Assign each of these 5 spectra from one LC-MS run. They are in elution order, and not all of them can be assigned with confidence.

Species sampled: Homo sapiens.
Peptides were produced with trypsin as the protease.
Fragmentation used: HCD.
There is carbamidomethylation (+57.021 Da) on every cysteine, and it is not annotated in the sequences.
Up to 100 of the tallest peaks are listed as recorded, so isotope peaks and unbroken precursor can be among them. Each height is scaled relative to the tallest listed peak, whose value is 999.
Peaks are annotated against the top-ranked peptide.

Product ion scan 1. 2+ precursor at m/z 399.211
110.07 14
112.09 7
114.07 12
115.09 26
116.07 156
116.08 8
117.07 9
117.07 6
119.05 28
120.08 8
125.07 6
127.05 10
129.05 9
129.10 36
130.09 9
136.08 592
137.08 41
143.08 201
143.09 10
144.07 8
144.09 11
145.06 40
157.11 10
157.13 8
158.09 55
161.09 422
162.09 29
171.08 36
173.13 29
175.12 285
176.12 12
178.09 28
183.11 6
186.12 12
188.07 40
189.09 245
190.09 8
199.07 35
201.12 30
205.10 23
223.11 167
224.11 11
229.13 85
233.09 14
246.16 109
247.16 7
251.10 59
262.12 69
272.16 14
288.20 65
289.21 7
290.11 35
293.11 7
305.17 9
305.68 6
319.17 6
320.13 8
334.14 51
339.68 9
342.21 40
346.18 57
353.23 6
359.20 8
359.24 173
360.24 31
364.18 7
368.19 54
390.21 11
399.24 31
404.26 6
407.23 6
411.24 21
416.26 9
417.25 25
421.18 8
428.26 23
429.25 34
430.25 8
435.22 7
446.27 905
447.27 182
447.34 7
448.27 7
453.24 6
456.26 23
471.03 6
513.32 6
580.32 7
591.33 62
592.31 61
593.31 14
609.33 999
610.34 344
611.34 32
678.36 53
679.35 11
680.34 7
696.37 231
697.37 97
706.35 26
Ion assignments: 112.09 is Imm-R-NH3, 136.08 is Imm-Y, 137.08 is Imm-Y isotope, 157.11 is y1-H2O, 158.09 is y1-NH3, 161.09 is a2, 162.09 is a2 isotope, 171.08 is b2-H2O, 173.13 is internal-SL-CO, 175.12 is y1, 176.12 is y1 isotope, 183.11 is internal-SL-H2O, 189.09 is b2, 190.09 is b2 isotope, 201.12 is internal-SL, 223.11 is internal-SY-CO, 224.11 is internal-SY-CO isotope, 229.13 is y2-NH3, 233.09 is internal-SY-H2O, 246.16 is y2, 247.16 is y2 isotope, 251.10 is internal-SY, 272.16 is internal-SLA, 305.17 is y5++, 305.68 is y5++ isotope, 334.14 is b3-H2O, 339.68 is y6-H2O++, 342.21 is y3-NH3, 346.18 is internal-YSL-H2O, 359.24 is y3, 360.24 is y3 isotope, 364.18 is internal-YSL, 390.21 is precursor-H2O++, 428.26 is y4-H2O, 429.25 is y4-NH3, 430.25 is y4-NH3 isotope, 435.22 is internal-YSLA, 446.27 is y4, 447.27 is y4 isotope, 591.33 is y5-H2O, 592.31 is y5-NH3, 593.31 is y5-NH3 isotope, 609.33 is y5, 610.34 is y5 isotope, 611.34 is y5 2nd isotope, 678.36 is y6-H2O, 696.37 is y6, 697.37 is y6 isotope
Best hit: TSYSLAR, 99%

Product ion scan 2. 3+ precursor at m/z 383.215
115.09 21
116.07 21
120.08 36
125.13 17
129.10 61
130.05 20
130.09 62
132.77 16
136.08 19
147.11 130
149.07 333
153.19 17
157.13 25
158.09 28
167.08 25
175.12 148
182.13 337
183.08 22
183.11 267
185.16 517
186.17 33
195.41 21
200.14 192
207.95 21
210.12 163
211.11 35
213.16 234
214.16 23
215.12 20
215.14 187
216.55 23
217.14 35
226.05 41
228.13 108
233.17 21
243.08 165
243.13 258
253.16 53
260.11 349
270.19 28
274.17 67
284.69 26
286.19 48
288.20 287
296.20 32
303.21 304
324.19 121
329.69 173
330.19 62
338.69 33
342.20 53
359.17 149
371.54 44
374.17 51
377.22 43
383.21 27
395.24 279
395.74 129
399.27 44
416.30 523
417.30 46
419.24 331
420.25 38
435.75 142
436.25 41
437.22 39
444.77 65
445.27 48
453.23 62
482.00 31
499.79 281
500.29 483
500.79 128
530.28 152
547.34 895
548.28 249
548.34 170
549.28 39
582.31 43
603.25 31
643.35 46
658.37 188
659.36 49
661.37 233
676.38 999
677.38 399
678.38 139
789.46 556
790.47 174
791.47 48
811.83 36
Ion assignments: 129.10 is y1-H2O, 130.09 is y1-NH3, 147.11 is y1, 185.16 is internal-VL-CO, 186.17 is internal-VL-CO isotope, 200.14 is y3-NH3++, 213.16 is internal-VL, 214.16 is internal-VL isotope, 215.14 is internal-LE-CO, 228.13 is internal-QV, 243.08 is b2-NH3, 243.13 is internal-LE, 260.11 is b2, 270.19 is internal-IR, 274.17 is y4++, 286.19 is y2-NH3, 303.21 is y2, 329.69 is y5-H2O++, 330.19 is y5-H2O++ isotope, 338.69 is y5++, 359.17 is b3, 374.17 is internal-LEM, 395.24 is y6++, 395.74 is y6++ isotope, 399.27 is y3-NH3, 416.30 is y3, 417.30 is y3 isotope, 444.77 is y7++, 445.27 is y7++ isotope, 499.79 is y8-H2O++, 500.29 is y8-NH3++, 500.79 is y8-NH3++ isotope, 530.28 is internal-EMIR, 547.34 is y4, 548.34 is y4 isotope, 658.37 is y5-H2O, 659.36 is y5-NH3, 676.38 is y5, 677.38 is y5 isotope, 678.38 is y5 2nd isotope, 789.46 is y6, 790.47 is y6 isotope, 791.47 is y6 2nd isotope
Best hit: MQVLEMIRK, 99%

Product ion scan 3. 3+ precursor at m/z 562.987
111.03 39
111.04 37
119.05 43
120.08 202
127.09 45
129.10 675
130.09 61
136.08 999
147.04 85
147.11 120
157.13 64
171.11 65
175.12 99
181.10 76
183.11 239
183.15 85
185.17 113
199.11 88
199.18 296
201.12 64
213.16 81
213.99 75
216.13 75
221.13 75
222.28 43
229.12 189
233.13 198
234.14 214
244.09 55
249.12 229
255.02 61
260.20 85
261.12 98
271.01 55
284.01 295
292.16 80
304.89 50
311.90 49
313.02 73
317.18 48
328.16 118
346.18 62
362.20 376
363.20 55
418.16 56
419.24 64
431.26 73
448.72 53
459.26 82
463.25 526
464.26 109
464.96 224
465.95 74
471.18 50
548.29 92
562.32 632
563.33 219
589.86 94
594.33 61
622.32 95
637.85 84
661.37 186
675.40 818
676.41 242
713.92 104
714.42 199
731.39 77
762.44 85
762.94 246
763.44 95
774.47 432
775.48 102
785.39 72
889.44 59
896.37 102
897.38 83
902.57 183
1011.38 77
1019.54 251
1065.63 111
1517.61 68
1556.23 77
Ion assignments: 129.10 is y1-H2O, 130.09 is y1-NH3, 147.11 is y1, 199.11 is a2, 216.13 is y2-H2O, 234.14 is y2, 362.20 is y4, 363.20 is y4 isotope, 463.25 is y5, 464.26 is y5 isotope, 675.40 is y7, 676.41 is y7 isotope, 774.47 is y8, 775.48 is y8 isotope, 785.39 is b7, 902.57 is y9
Best hit: PEMLQ[+0.9840]GKKVIVTGASK, 90%

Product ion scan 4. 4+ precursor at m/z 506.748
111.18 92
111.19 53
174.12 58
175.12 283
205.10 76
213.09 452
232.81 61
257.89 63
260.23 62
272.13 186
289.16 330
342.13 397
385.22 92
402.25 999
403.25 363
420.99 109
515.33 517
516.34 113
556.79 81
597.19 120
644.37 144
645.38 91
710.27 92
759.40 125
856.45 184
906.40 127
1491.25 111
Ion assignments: 175.12 is y1, 213.09 is internal-PD, 272.13 is y2-NH3, 289.16 is y2, 342.13 is internal-PDE, 385.22 is y3-NH3, 402.25 is y3, 403.25 is y3 isotope, 515.33 is y4, 597.19 is b5, 644.37 is y5, 645.38 is y5 isotope, 710.27 is b6, 759.40 is y6, 856.45 is y7, 906.40 is b8-H2O
Best hit: NDDHDLLTMLPDEILNR, 99%

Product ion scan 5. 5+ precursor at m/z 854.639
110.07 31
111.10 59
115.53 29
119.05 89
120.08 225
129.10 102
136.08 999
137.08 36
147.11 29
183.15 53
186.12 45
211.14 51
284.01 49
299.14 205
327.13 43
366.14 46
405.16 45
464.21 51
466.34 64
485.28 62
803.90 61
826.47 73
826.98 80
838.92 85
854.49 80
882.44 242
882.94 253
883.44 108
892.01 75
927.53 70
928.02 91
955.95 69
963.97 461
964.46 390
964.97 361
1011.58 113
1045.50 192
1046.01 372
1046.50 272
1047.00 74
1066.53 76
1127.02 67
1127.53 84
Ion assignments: 120.08 is Imm-F, 129.10 is y1-H2O, 136.08 is Imm-Y, 137.08 is Imm-Y isotope, 147.11 is y1, 183.15 is internal-LP-CO, 186.12 is internal-GK, 211.14 is internal-LP, 299.14 is internal-YY-CO, 327.13 is internal-YY, 826.47 is b14++, 826.98 is b14++ isotope, 838.92 is y14++, 882.44 is y15++, 882.94 is y15++ isotope, 883.44 is y15++ 2nd isotope, 892.01 is b15++, 927.53 is b16++, 963.97 is y16++, 964.46 is y16++ isotope, 964.97 is y16++ 2nd isotope, 1011.58 is b8, 1045.50 is y17++, 1046.01 is y17++ isotope, 1127.02 is y18++
Best hit: AFM[+15.9949]KKYLLPILGLFMAYYYYSANEEFRPEMLQGKK, 80%; AFMKKYLLPILGLFM[+15.9949]AYYYYSANEEFRPEMLQGKK, 5%
The peaks do not settle the modification site.